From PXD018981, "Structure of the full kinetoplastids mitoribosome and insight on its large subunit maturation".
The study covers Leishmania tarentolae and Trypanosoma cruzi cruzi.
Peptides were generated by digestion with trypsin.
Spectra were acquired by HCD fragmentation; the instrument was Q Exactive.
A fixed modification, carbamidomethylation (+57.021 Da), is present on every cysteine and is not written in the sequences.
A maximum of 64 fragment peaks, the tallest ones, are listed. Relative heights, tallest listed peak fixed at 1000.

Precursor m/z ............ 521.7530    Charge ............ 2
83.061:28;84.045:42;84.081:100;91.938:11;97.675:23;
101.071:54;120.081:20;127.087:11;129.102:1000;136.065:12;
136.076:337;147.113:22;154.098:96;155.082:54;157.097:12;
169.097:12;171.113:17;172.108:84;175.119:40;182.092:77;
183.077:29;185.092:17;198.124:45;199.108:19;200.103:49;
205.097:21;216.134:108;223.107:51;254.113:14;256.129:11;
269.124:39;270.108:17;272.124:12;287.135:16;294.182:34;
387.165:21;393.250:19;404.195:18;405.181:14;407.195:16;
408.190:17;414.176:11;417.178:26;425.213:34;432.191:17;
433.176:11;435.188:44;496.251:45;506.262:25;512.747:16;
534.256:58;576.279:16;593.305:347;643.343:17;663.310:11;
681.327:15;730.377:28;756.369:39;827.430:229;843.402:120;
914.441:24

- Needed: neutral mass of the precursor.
  1041.491 Da, found by subtracting 1.00728 from the m/z and multiplying the difference by 2.

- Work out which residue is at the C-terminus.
  It is arginine (R).

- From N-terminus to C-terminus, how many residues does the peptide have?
  It contains 9 residues.

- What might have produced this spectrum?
  QASYPASYR
Confidence: 99%

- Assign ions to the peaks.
  84.045 (imm Q-NH3), 101.071 (a1), 136.076 (imm Y), 172.108 (a2), 175.119 (y1), 182.092 (b2-H2O), 183.077 (b2-NH3), 200.103 (b2), 256.129 (internal PAS), 269.124 (b3-H2O), 270.108 (b3-NH3), 287.135 (b3), 408.190 (y3-NH3), 425.213 (y3), 432.191 (b4-H2O), 433.176 (b4-NH3), 496.251 (y4), 512.747 (precursor-H2O^2), 576.279 (y5-NH3), 593.305 (y5), 756.369 (y6), 843.402 (y7), 914.441 (y8)
Apparently also in the isolation window: SKPSSYVFK/2 at m/z 521.78, with 147.113 (y1), 216.134 (b2), 294.182 (y2), 393.250 (y3), 643.343 (y5), 730.377 (y6), 827.430 (y7)